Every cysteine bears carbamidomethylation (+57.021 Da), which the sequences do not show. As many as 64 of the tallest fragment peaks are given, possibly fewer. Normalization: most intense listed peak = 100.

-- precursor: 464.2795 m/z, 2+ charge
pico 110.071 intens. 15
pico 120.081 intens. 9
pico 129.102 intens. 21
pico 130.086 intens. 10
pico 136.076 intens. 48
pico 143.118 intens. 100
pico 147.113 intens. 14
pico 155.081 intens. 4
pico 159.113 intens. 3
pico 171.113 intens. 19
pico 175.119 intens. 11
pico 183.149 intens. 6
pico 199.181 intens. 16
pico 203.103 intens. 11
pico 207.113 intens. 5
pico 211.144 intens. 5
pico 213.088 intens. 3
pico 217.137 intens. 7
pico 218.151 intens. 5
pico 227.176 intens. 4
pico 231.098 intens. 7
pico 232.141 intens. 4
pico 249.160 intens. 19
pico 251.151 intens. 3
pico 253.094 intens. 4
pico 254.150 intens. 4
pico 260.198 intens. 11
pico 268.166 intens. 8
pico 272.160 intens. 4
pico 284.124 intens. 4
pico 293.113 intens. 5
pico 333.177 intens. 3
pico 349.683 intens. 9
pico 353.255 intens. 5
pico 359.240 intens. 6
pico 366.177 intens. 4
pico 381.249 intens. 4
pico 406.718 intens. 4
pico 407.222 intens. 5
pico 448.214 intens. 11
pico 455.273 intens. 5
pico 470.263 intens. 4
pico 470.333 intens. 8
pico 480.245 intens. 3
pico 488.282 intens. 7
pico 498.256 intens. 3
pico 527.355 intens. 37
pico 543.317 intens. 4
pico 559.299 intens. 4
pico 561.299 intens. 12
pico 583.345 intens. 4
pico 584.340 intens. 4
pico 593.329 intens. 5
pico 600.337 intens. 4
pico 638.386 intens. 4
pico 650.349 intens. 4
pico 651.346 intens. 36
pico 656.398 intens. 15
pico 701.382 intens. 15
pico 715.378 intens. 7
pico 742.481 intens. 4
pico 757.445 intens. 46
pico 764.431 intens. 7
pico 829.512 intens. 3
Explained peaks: y1-H2O 129.102; y1-NH3 130.086; y1 147.113; a2 199.181; y2 218.151; b2 227.176; y5 2+ 272.160; y3 333.177; prec-H2O 2+ 455.273; y5 543.317; y6 600.337; y7 701.382
Putative peptide: LLTGPLDAK [90%]
Modifications: none
Elemental formula: C42H74N10O13
Monoisotopic mass: 926.5437 Da
Stretches of unproven order: P5-L6

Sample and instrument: Proteolysis was carried out with trypsin. Run on Orbitrap Exploris 480, fragmented with HCD.